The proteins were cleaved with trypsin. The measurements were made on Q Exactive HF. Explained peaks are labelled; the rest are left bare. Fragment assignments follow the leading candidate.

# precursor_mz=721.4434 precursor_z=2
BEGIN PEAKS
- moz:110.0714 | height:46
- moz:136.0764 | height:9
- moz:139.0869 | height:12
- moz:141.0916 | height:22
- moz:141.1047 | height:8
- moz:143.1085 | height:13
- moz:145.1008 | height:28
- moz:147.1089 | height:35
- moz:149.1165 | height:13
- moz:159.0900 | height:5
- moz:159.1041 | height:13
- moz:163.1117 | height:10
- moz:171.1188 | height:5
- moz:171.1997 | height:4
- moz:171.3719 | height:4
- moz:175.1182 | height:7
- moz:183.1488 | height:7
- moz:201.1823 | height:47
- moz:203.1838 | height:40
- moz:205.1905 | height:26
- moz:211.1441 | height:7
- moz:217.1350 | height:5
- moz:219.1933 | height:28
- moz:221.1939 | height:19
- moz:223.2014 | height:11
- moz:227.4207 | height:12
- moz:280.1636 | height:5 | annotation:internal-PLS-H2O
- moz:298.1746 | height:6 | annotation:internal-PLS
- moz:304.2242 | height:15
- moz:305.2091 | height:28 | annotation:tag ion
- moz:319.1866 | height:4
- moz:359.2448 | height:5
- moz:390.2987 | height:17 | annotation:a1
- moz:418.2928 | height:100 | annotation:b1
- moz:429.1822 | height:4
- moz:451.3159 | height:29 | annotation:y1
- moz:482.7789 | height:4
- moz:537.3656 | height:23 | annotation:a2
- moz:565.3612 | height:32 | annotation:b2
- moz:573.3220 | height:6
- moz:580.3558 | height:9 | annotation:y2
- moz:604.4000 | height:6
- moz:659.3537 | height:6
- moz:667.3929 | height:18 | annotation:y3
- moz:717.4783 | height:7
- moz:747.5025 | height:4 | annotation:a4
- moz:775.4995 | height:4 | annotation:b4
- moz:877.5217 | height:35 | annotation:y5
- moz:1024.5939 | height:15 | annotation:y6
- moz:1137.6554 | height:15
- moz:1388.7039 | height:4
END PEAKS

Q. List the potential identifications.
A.
- [iTRAQ8plex]-LFPLSEK[iTRAQ8plex] (0.95)

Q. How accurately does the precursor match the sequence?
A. We calculate m/z 721.4474, so the error is -5.5 ppm.

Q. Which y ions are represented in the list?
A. y1, y2, y3, y5 and y6.